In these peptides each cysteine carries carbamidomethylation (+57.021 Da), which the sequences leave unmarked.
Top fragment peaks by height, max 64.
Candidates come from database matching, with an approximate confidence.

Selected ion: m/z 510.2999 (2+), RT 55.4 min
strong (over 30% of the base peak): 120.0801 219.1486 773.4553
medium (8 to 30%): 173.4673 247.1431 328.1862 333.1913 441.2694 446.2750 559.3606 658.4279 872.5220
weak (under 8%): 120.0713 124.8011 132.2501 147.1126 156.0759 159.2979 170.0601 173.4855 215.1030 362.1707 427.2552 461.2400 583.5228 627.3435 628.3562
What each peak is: immonium F = 120.08, y1 = 147.11, int. VD = 215.10, a2 = 219.15, b2 = 247.14, int. DVL = 328.19, y2 = 333.19, b3 = 362.17, int. VDVL = 427.26, int. DVLL = 441.27, y3 = 446.28, b4 = 461.24, y4 = 559.36, y5 = 658.43, y6 = 773.46, y7 = 872.52
Match: FVDVLLWK
Certainty: very strong
Modified residues: none; Molecular formula: C52H78N10O11; Mass error: +0.1 ppm; Explained intensity: 88%; Bond coverage: 7 of 7; Protein's organism: Schizosaccharomyces japonicus

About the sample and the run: The origin of the sample is Schizosaccharomyces japonicus. Sample conditions: material: vegetative cells; genotype: parental strain (untagged); treatment: no bait (parental control); extract: streptavidin enrichment of biotinylated proteins. The protease used was trypsin. Instrument: Orbitrap Fusion (fragmentation by HCD).